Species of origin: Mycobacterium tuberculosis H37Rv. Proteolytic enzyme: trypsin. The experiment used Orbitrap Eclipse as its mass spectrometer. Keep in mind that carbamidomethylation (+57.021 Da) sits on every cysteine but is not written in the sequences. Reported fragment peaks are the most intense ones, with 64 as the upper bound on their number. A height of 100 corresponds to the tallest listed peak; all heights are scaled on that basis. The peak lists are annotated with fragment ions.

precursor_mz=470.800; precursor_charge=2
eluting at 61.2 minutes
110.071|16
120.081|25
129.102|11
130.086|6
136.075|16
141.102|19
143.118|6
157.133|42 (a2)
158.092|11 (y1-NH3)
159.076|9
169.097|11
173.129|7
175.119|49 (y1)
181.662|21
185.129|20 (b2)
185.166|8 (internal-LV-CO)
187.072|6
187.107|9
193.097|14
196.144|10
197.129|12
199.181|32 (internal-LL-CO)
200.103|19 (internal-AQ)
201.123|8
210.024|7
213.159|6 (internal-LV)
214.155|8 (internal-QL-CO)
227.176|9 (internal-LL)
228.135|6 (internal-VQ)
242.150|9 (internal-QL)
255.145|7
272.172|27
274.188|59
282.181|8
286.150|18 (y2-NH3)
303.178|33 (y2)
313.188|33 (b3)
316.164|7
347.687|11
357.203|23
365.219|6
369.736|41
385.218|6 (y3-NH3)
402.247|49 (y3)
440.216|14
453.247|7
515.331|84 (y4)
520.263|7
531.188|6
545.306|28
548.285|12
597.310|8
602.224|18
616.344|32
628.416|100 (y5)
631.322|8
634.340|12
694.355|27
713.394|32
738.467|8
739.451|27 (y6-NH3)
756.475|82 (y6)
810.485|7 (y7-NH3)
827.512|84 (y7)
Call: IAQLLVQR (very high)
Mods: none; Theoretical neutral mass: 939.5866 Da; Intensity explained: 55%; Bonds covered: 7 of 7; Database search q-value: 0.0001; Protein: Deoxyuridine 5'-triphosphate nucleotidohydrolase (dut, P9WNS5); Position in protein: 111-118; Taxon: Mycobacterium tuberculosis; Neutral mass: 939.585 Da; Order not shown by the fragments: none